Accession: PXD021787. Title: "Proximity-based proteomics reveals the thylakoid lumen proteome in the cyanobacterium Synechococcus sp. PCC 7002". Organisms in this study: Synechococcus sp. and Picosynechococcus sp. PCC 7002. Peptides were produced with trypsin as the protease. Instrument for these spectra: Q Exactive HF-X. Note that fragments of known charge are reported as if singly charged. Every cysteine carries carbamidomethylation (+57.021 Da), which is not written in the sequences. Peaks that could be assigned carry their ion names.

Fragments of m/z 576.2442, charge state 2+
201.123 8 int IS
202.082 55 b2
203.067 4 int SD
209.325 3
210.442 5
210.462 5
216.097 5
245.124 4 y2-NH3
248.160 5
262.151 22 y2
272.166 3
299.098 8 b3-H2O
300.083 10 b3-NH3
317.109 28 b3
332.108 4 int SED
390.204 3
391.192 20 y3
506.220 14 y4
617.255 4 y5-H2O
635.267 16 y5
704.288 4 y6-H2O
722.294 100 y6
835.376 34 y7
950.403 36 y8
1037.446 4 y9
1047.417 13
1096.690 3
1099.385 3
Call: NSDISEDESR
Match confidence: very strong, 99%
Other contenders: none found
Monoisotopic mass: 1150.4738 Da
Precursor error: +0.0 ppm
Intensity explained: 89%
Cleavages seen: 8 of 9
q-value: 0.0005
From protein: Ribosome-recycling factor (frr, B1XJ13)
Measured neutral mass: 1150.474 Da
Order taken from the database: S9-R10